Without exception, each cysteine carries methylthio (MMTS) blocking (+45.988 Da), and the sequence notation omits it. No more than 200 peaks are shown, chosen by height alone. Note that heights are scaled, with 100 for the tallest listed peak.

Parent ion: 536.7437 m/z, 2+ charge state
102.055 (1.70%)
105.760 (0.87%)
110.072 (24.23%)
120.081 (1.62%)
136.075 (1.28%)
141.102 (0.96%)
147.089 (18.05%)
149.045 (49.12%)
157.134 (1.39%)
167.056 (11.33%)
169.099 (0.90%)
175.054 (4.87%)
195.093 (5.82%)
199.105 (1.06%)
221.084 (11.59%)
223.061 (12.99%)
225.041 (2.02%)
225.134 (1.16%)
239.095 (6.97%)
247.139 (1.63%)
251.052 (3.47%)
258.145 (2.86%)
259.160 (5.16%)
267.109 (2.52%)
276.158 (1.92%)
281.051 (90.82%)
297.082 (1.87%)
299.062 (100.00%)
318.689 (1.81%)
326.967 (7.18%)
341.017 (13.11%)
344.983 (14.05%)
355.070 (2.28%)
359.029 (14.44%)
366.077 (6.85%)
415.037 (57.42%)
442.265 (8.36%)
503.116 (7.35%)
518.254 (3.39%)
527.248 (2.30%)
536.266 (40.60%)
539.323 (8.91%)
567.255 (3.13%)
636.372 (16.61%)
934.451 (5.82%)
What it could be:
#1 TCDAPPPPTK	90%
Modified residues: only the fixed ones; Calculated monoisotopic mass: 1071.4729 Da; Error: -0.1 ppm; Matched intensity: 8%; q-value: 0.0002; Protein: Zona pellucida sperm-binding protein 3 receptor-like (C4BPA, A0AAD8CEA5); Neutral mass: 1071.473 Da
Peak identities: y(4) = 442.265, y(5) = 539.323, y(6) = 636.372, y(6)^2 = 318.689, b(2) = 251.052, b(3) = 366.077

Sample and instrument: The specimen is from Acipenser baerii. Proteins were cut into peptides with trypsin. Acquisition was done on Orbitrap Exploris 480.